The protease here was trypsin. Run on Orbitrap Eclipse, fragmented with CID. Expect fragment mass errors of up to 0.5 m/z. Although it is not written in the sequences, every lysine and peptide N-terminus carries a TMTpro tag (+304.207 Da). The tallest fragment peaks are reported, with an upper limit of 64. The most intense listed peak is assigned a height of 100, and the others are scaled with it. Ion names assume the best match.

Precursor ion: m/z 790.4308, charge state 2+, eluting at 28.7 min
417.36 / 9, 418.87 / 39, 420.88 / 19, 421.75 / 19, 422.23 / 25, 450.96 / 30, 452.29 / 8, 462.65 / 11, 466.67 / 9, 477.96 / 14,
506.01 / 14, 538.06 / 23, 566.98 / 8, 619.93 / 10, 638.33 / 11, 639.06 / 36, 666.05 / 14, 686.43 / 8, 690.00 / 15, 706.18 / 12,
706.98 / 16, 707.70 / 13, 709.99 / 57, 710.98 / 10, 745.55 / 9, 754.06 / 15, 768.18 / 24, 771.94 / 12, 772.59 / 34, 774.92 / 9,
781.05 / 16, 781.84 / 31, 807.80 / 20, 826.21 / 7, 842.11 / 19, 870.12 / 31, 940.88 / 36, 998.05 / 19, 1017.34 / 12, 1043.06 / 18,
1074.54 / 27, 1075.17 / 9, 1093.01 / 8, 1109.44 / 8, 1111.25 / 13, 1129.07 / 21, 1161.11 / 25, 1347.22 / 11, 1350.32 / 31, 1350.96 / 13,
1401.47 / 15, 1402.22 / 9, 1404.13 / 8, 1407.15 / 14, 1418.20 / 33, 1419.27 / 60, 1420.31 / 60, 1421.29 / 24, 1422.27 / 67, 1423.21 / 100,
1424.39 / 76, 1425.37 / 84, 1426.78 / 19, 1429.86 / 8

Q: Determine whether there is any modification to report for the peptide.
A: Negative.

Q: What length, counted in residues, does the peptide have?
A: Peptide length = 10 residues.

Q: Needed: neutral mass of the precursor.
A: Neutral mass = 2 × (m/z − 1.00728) = 1578.847 Da.

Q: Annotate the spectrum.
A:
* 450.96 = y1 +K
* 538.06 = y2 +S
* 639.06 = y3 +T
* 709.99 = y4 +A
* 1017.34 = y7 +GSY
* 1161.11 = y9 +SG
* 418.87 = b1 +N
* 506.01 = b2 +S
* 619.93 = b4 +GG
* 706.98 = b5 +S
* 870.12 = b6 +Y
* 1129.07 = b9 +ATS
* 690.00 = b5-NH3
* 1111.25 = b9-H2O
* 477.96 = a2
* 781.05 = prec-H2O++
* 710.98 = y4 M+1

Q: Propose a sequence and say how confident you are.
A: NSGGSYATSK
Match probability: 0.99

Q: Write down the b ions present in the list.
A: b1, b2, b4, b5, b6 and b9.